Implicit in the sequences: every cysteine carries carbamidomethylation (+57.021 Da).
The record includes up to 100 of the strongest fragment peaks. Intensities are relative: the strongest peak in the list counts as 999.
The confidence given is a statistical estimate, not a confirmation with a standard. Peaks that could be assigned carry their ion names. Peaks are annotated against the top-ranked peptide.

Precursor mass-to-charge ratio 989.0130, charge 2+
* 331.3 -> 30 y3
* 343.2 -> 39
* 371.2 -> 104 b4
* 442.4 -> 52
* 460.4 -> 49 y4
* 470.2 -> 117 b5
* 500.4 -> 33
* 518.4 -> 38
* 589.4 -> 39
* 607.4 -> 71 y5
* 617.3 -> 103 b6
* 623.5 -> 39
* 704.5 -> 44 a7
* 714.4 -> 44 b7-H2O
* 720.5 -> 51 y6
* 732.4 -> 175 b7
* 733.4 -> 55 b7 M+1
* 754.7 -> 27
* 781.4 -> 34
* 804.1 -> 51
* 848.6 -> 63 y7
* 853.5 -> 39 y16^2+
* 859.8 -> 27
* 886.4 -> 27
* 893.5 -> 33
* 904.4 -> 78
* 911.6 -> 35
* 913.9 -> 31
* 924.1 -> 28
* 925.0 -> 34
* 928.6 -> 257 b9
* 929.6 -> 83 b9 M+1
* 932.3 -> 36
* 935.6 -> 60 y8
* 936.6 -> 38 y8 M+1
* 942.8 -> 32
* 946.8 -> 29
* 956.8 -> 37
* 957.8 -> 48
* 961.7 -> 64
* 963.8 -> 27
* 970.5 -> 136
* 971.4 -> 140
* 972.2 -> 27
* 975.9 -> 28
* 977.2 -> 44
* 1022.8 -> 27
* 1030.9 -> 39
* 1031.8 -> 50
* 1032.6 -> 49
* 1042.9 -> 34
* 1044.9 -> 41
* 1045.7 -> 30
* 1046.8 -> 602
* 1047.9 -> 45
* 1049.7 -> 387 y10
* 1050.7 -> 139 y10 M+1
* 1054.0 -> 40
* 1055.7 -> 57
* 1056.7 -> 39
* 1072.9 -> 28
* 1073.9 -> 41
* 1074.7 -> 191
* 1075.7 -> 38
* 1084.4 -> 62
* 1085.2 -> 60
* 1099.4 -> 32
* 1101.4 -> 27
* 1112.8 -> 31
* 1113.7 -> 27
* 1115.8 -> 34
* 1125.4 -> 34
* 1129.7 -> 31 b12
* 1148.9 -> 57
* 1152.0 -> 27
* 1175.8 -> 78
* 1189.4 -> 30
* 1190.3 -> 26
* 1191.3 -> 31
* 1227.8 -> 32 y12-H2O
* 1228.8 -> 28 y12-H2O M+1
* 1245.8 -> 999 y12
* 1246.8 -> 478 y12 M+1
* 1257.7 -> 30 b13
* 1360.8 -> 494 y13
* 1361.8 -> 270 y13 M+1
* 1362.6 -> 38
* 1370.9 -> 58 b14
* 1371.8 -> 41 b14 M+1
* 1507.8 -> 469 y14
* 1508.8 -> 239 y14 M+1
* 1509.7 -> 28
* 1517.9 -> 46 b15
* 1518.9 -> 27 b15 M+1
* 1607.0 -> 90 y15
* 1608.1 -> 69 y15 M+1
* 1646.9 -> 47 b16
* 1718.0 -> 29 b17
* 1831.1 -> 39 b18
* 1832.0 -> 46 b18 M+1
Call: GVDVVFDPVGGSQLFEALK
Estimated confidence: confident, 99%
Mass error: -7.1 ppm | From protein: Enoyl reductase (ER) domain-containing protein (CHLRE_16g674050v5, A0A2K3CVJ6) | Species: Chlamydomonas reinhardtii | Observed mass: 1976.011 Da | Stretches of unproven order: G1-D3, P8-V9

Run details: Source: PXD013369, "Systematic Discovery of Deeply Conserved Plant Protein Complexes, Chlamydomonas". The sample was obtained from Chlamydomonas reinhardtii. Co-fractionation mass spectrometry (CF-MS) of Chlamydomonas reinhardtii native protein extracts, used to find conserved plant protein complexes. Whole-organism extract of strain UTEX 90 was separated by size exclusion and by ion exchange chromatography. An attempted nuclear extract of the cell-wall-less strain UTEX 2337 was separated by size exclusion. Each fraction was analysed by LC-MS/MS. Sample details: run type: fraction series; strain: UTEX 2337 (cell wall-less); material: whole cells; extract: nuclear extract (CelLytic PN kit); method: size exclusion fractionation (BioSep-SEC-s4000), Orbitrap Fusion; fraction: 34. Cleaved with trypsin. Expect fragment mass errors of up to 0.5 m/z.